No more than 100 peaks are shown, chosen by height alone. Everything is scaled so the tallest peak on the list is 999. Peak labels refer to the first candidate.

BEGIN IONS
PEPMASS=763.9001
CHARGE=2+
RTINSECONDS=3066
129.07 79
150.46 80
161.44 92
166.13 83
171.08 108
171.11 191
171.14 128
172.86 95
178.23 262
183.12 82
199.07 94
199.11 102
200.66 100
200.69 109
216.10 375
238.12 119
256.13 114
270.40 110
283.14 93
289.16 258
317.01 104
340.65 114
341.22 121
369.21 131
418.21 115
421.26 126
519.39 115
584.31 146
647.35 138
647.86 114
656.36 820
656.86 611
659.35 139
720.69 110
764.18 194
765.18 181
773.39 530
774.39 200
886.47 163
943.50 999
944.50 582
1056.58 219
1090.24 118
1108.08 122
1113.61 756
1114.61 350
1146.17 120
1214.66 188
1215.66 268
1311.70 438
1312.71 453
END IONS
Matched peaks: 289.16 [y2+ +NR] | 418.21 [y3+ +E] | 659.35 [y5+ +QL] | 773.39 [y6+ +N] | 886.47 [y7+ +I] | 943.50 [y8+ +G] | 1056.58 [y9+ +L] | 1113.61 [y10+ +G] | 1214.66 [y11+ +T] | 1311.70 [y12+ +P] | 656.36 [y12++] | 216.10 [b2+ +TN] | 584.31 [b6+] | 647.35 [y12-H2O++] | 199.07 [b2-NH3+] | 171.11 [internal GL] | 199.11 [internal PT] | 238.12 [internal PTG-H2O] | 256.13 [internal PTG] | 341.22 [internal GLGI] | 369.21 [internal PTGL] | 656.86 [y12++ isotope] | 774.39 [y6+ isotope] | 944.50 [y8+ isotope] | 1114.61 [y10+ isotope] | 1215.66 [y11+ isotope] | 1312.71 [y12+ isotope]
ID: TNPTGLGINQLENR
Est. probability: 0.99
Also possible: nothing close
Molecular formula: C63H107N21O23
Calculated mass: 1525.7849 Da
Error: +0.5 ppm
Neutral mass: 1525.786 Da
Order not fixed by the main ion series: T1-N2, Q10-L11, N13-R14

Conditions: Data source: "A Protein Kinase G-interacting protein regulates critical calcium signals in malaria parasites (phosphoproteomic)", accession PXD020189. Sampled organism(s): Plasmodium berghei ANKA. Experimental condition: strain: ANKA. The protease used was trypsin. MS instrument: Orbitrap Fusion Lumos.